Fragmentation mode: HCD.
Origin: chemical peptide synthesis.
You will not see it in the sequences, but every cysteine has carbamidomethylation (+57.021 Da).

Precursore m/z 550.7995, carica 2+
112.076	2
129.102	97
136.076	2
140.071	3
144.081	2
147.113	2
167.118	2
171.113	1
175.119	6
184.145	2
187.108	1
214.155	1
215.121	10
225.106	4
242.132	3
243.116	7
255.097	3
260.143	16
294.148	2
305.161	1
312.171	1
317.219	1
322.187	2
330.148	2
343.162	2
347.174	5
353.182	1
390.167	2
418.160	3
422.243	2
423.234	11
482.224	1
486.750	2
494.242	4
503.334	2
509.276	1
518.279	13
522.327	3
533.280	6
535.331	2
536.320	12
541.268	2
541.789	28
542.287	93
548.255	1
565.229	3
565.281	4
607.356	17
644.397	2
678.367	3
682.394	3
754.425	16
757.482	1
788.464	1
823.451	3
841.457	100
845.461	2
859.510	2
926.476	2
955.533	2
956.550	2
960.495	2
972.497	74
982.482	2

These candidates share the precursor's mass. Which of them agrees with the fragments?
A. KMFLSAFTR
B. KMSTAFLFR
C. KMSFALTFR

Select C (KMSFALTFR).

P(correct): 99%
What each peak is: 175.12 y1 | 322.19 y2 | 423.23 y3 | 536.32 y4 | 607.36 y5 | 754.43 y6 | 841.46 y7 | 972.50 y8 | 486.75 y8 2+ | 260.14 b2 | 347.17 b3 | 494.24 b4 | 565.28 b5 | 678.37 b6 | 926.48 b8 | 305.16 y2-NH3 | 823.45 y7-H2O | 242.13 b2-H2O | 243.12 b2-NH3 | 330.15 b3-NH3 | 548.26 b5-NH3 | 541.79 p-H2O 2+ | 542.29 p-NH3 2+